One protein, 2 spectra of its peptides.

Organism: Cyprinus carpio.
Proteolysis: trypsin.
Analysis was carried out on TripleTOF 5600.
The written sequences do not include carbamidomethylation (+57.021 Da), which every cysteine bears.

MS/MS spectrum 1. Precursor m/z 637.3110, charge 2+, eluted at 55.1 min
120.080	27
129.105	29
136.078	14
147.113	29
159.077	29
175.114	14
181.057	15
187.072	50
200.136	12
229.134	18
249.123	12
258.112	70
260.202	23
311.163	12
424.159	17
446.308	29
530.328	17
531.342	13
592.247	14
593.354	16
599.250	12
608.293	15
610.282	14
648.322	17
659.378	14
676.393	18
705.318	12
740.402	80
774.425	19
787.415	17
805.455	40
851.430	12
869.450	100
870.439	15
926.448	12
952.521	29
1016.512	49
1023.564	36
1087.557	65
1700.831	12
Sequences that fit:
* GEAFEM(+15.99)FSVIK 0.99
Fragment ions: {"y1": 147.113, "y2": 260.202, "y4": 446.308, "y6": 740.402, "y7": 869.450, "y8": 1016.512, "y9": 1087.557, "b2": 187.072, "b3": 258.112, "y1-H2O": 129.105, "y7-CH4SO": 805.455, "y7-H2O": 851.430, "y8-CH4SO": 952.521, "a2": 159.077, "internal FEM(+15.99)": 424.159, "immonium F": 120.080}

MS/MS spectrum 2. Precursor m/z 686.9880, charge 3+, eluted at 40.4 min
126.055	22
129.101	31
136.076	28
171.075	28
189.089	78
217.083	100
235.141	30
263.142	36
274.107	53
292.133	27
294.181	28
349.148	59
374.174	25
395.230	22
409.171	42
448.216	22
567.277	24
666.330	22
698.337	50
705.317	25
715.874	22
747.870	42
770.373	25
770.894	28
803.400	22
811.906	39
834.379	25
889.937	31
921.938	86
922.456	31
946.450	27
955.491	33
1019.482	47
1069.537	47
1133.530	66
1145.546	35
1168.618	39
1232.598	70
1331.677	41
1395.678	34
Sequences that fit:
* SEGYQVYVNGKEM(+15.99)YTFK 0.99
Fragment ions: {"y2": 294.181, "y3": 395.230, "y5": 705.317, "y6": 834.379, "y8": 1019.482, "y9": 1133.530, "y9²⁺": 567.277, "y10": 1232.598, "y11": 1395.678, "y11²⁺": 698.337, "y12²⁺": 747.870, "y13²⁺": 811.906, "y15²⁺": 921.938, "b2": 217.083, "b3": 274.107, "y1-H2O": 129.101, "y6-CH4SO": 770.373, "y6-NH3²⁺": 409.171, "y8-CH4SO": 955.491, "y9-CH4SO": 1069.537, "y12-CH4SO²⁺": 715.874, "y13-NH3²⁺": 803.400, "y15-CH4SO²⁺": 889.937, "a2": 189.089, "immonium Y": 136.076}

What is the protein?
Uncharacterized protein lgals4 isoform X3 (lgals4, A0A9R0BDJ3).